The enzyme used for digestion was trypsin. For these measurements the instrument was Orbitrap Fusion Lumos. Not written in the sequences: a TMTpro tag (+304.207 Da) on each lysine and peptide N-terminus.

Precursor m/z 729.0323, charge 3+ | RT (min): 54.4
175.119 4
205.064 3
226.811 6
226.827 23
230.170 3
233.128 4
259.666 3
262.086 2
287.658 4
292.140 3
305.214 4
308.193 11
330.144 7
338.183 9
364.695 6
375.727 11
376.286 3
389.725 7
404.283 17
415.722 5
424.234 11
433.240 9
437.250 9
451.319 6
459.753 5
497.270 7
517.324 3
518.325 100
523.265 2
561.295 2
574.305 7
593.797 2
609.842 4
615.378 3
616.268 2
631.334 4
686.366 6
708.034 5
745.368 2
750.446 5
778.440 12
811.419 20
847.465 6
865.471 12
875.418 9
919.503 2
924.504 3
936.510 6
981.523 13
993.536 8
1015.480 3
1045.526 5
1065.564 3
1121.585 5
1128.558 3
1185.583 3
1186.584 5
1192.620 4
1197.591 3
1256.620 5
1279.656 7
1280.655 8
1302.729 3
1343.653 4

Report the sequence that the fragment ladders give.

The precursor m/z of 729.0323 at charge 3+ translates to a neutral mass of 2184.075 Da.

With water plus a proton (19.018) as the starting point, the y ladder from the C-terminus reads:
y1 175.119: +156.101 = R
y2 338.183: +163.064 = Y
y3 437.250: +99.067 = V
y4 574.305: +137.055 = H
y5 631.334: +57.029 = G
y7 875.418: +244.084 = a gap that fits D + E, or M(+15.99) + P (order open)
y9 1045.526: +170.108 = a gap that fits A + V, or G + L/I (order open)
Between the last y ion and the whole peptide (MH+): 1139.56 = a gap, left open

For the b series, read from the N-terminus and start from a proton (1.007):
b1 404.283: +403.276 = V with the terminal +304.21
b2 518.325: +114.042 = N
b3 615.378: +97.053 = P
b4 778.440: +163.062 = Y
b5 865.471: +87.031 = S
b6 936.510: +71.039 = A
b7 993.536: +57.026 = G
b9 1197.591: +204.055 = a gap that fits C + T, or G + M(+15.99) (order open)

The complement of y 1045.526 lies 147.03 from b 993.536: M(+15.99)
The complement of y 1045.526 lies 57.03 from b 1197.591: G
The complement of y 875.418 lies 113.08 from b 1197.591: L/I

Sequence with mass gaps: VNPYSAGM[+15.9949]GL(244.084 Da)GHVYR. Read L as L or I.

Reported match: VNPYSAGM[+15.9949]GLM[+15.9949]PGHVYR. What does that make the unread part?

M[+15.9949]P accounts for the 244.084 gap (calc. 244.088).
The whole peptide comes to 2184.078 Da, against 2184.075 measured.

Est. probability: 99%
What each peak is: y1 at 175.119 | int GM[+15.9949] at 205.064 | int GM[+15.9949]G at 262.086 | y4^2+ at 287.658 | int PGH at 292.140 | intact tag at 305.214 | y2 at 338.183 | y6^2+ at 364.695 | a1 at 376.286 | b1 at 404.283 | y3 at 437.250 | b2 at 518.325 | y9^2+ at 523.265 | y4 at 574.305 | b3 at 615.378 | y5 at 631.334 | a4 at 750.446 | b4 at 778.440 | y7-CH4SO at 811.419 | b5-H2O at 847.465 | b5 at 865.471 | y7 at 875.418 | y8-CH4SO at 924.504 | b6 at 936.510 | y9-CH4SO at 981.523 | b7 at 993.536 | y9 at 1045.526 | y10-CH4SO at 1128.558 | y11-CH4SO at 1185.583 | b9 at 1197.591 | y12-CH4SO at 1256.620 | y13-CH4SO at 1343.653